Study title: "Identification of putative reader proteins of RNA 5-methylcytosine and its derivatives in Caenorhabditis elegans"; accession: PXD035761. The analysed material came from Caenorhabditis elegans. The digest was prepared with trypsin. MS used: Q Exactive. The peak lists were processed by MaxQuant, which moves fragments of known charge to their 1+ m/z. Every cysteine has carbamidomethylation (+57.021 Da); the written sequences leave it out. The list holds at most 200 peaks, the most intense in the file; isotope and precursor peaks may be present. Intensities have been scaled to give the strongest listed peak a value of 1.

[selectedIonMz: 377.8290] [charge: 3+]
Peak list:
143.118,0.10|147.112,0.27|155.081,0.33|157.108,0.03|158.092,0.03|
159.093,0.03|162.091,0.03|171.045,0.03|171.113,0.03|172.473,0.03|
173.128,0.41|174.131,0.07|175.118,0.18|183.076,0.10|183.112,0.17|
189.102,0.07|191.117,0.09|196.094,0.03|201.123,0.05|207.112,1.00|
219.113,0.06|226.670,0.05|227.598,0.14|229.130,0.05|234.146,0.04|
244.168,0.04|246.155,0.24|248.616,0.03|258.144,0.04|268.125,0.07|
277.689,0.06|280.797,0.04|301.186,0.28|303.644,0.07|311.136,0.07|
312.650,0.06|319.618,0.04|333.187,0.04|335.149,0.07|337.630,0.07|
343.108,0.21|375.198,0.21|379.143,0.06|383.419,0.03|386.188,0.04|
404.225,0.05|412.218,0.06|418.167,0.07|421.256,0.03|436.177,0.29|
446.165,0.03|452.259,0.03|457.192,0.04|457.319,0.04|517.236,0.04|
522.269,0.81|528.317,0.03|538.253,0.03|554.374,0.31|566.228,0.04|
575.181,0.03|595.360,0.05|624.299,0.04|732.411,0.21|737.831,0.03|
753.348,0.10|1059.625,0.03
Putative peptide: EACFAVEGPK and an aluminium ion in place of three protons (+23.958 Da), position not fixed by the fragments (prob. 90%)
Species: Bos taurus
Marked peaks: 147.112: y1, 183.076: b2-H2O, 227.598: y4(2+), 244.168: y2, 268.125: y5-H2O(2+), 301.186: y3, 303.644: y6-H2O(2+), 311.136: y8(3+), 312.650: y6(2+), 343.108: b3-H2O, 379.143: internal ACF, 386.188: y7(2+), 436.177: y4-H2O, 457.192: y8-H2O(2+), 624.299: y6, 753.348: y7-H2O